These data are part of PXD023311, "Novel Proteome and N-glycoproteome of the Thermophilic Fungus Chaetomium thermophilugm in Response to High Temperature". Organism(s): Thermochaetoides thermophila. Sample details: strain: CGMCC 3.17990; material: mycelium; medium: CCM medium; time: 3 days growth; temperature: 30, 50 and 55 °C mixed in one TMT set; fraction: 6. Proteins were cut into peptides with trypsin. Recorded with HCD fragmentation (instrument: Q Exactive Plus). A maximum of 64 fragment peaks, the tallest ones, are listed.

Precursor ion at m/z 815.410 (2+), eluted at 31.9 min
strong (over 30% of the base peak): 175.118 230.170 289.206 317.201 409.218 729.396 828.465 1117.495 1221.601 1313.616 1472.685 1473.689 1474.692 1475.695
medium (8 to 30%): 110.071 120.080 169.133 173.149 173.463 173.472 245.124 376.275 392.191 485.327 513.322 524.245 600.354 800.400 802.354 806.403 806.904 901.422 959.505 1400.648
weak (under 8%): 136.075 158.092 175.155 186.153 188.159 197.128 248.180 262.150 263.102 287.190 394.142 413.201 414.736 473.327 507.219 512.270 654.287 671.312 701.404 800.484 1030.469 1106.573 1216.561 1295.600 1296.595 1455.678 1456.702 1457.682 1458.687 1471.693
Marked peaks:
- Imm-F, 120.080
- y1-17, 158.092
- internal PV-28, 169.133
- y1, 175.118
- internal PV, 197.128
- whole tag, 230.170
- y2-17, 245.124
- y2, 262.150
- internal FD, 263.102
- a1, 289.206
- b1, 317.201
- y3-17, 392.191
- internal MFD, 394.142
- y3, 409.218
- internal PVSE, 413.201
- a3, 485.327
- y4-17, 507.219
- internal PVSEV, 512.270
- b3, 513.322
- y4, 524.245
- b4, 600.354
- y5-17, 654.287
- y5, 671.312
- a5, 701.404
- b5, 729.396
- y6, 802.354
- precursor-18^2, 806.403
- precursor-18^2 isotope, 806.904
- b6, 828.465
- y7, 901.422
- b7, 959.505
- y8, 1030.469
- b8, 1106.573
- y9, 1117.495
- y10, 1216.561
- b9, 1221.601
- y11-18, 1295.600
- y11-17, 1296.595
- y11, 1313.616
Putative IDs:
1. (tmt)-SPVSEVMFDFSR: secure, 99%
Mods: a TMT 6/10/11-plex tag on the N-terminus
Formula: C70[13C]4H113N16[15N]O22S
Calculated mass: 1628.8071 Da
Protein: Cystathionine beta-synthase (CTHT_0022050, G0S402)
Order taken from the database: none